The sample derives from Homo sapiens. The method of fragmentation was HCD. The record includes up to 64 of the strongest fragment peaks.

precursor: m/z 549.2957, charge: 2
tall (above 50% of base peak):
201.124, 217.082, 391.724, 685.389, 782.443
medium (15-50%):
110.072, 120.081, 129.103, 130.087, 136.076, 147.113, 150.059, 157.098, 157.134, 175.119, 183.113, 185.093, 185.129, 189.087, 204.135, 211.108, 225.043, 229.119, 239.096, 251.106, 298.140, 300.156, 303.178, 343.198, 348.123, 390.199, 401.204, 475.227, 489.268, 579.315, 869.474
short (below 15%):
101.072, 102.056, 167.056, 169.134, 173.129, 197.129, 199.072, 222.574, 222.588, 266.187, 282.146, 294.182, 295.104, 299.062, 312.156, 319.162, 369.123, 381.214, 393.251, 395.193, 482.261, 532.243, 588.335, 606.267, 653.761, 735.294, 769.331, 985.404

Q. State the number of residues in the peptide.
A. A total of 11 residues.

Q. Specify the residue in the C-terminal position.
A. Lysine, written K.

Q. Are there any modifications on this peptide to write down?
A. Yep: deamidation on N9.

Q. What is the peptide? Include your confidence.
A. EVSPPVVAN[Deamidated]GK (firm, 99%)

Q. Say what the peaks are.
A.
102.056	a1
129.103	y1-H2O
130.087	y1-NH3
147.113	y1
157.098	int. SP-CO
169.134	int. PV-CO
185.093	int. SP
197.129	int. PV
201.124	a2
204.135	y2
211.108	b2-H2O
229.119	b2
282.146	int. SPP
294.182	int. PPV
298.140	b3-H2O
319.162	y3
343.198	y7(2+)
381.214	int. VSPP
390.199	y4
391.724	y8(2+)
393.251	int. PPVV
395.193	b4-H2O
482.261	int. PVVAN[Deamidated]
489.268	y5
579.315	int. PPVVAN[Deamidated]
588.335	y6
685.389	y7
782.443	y8
869.474	y9

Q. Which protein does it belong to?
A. Protein-arginine deiminase type-3 (PADI3, Q9ULW8), residues 411 to 421.

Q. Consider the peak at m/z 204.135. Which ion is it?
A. That's y2 at m/z 204.135, in other words the last 2 residues (GK), charge 1+.

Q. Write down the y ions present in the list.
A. y1, y2, y3, y4, y5, y6, y7, y8 and y9.

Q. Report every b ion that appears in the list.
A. b2.